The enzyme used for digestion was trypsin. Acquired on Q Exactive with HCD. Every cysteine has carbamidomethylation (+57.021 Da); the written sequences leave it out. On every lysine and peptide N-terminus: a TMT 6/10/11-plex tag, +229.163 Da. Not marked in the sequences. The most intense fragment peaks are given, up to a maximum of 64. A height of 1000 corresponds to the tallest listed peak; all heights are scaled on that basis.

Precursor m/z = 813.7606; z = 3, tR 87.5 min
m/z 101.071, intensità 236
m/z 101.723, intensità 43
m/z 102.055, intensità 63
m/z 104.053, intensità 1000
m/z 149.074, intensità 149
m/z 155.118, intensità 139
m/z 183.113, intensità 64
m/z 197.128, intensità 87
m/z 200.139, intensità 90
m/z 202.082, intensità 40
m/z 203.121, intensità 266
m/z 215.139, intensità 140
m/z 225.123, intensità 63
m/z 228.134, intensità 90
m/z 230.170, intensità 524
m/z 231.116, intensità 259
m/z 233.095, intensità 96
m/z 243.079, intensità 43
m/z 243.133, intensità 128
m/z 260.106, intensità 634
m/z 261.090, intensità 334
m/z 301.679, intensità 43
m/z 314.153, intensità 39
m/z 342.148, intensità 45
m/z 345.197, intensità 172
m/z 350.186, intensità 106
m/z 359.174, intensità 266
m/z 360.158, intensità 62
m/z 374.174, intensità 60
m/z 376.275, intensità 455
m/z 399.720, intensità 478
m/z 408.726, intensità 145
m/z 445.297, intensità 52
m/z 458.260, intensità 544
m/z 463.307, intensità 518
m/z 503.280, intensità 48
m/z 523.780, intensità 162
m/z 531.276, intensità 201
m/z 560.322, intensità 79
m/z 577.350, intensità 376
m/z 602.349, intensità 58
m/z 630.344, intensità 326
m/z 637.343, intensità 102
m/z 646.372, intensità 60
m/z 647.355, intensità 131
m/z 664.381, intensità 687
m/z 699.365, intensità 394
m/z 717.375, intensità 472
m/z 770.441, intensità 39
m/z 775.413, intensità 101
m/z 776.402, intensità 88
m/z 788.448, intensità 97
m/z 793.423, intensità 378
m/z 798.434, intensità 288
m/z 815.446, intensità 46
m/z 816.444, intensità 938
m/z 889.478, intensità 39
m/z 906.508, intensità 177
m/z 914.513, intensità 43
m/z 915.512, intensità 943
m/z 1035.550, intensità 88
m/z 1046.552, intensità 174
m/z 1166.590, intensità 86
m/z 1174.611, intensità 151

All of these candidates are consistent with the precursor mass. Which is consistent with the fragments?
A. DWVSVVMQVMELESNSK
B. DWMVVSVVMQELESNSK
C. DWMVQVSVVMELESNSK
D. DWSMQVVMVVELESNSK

DWVSVVMQVMELESNSK, candidate A.

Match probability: 99%
Peak labels: immonium Q = 101.071, immonium E = 102.055, immonium M = 104.053, int. QV-CO = 200.139, int. SN = 202.082, int. VM-CO = 203.121, int. EL-CO = 215.139, int. EL-H2O = 225.123, int. QV = 228.134, cleaved tag = 230.170, int. VM = 231.116, int. ME-CO = 233.095, int. ME-H2O = 243.079, int. EL = 243.133, int. MQ = 260.106, int. ME = 261.090, int. VME-H2O = 342.148, b1 = 345.197, int. VMQ = 359.174, int. VME = 360.158, int. MEL = 374.174, y1 = 376.275, y2-H2O = 445.297, y2 = 463.307, a2 = 503.280, b2 = 531.276, y3-NH3 = 560.322, y3 = 577.350, a3 = 602.349, b3 = 630.344, y4-H2O = 646.372, y4-NH3 = 647.355, y4 = 664.381, b4-H2O = 699.365, b4 = 717.375, y5-H2O = 775.413, y5-NH3 = 776.402, a5 = 788.448, y5 = 793.423, b5-H2O = 798.434, b5 = 816.444, y6-NH3 = 889.478, y6 = 906.508, b6 = 915.512, y7 = 1035.550, b7 = 1046.552, y8 = 1166.590, b8 = 1174.611